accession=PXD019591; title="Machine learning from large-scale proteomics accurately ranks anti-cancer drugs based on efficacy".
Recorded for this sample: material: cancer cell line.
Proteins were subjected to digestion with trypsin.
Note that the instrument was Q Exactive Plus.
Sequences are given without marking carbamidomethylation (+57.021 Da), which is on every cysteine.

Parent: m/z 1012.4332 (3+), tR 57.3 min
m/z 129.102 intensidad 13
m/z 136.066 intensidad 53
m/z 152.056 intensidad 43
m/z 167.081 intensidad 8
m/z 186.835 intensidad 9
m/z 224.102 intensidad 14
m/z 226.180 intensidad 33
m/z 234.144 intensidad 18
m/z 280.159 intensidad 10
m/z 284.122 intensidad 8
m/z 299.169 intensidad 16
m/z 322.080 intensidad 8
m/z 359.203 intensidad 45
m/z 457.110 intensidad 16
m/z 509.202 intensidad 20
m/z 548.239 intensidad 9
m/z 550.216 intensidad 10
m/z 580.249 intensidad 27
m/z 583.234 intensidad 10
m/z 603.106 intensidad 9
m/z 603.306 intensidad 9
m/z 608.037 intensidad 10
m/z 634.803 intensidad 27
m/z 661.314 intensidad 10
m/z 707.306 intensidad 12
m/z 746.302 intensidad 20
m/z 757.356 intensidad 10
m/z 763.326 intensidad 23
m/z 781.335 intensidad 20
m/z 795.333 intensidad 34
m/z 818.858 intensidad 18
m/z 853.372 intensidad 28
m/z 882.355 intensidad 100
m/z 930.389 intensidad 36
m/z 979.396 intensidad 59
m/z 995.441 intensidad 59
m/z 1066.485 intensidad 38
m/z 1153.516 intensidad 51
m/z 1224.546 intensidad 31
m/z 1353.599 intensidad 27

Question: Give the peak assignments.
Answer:
| m/z | ion |
|---|---|
| 882.355 | y8 |
| 995.441 | y9 |
| 979.396 | y19^2 |
| 1153.516 | y11 |
| 1066.485 | y10 |
| 795.333 | y7 |
| 1224.546 | y12 |
| 853.372 | y17-98^2 |
| 580.249 | y5 |
| 1353.599 | y13 |
| 763.326 | b7-18 |
| 509.202 | y4 |
| 781.335 | b7 |
| 234.144 | y2 |
| 818.858 | y16^2 |
| 129.102 | y1-18 |
| 550.216 | b5-18 |
| 322.080 | internal PGS[+79.9663] |
| 284.122 | internal PGE |

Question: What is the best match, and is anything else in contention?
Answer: TSTYDNVPSLPGS[+79.9663]PGEEASALSSQACDSK
Probability correct: 0.98
Other contenders: nothing close

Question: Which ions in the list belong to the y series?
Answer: y2, y4, y5, y7, y8, y9, y10, y11, y12, y13, y16 and y19.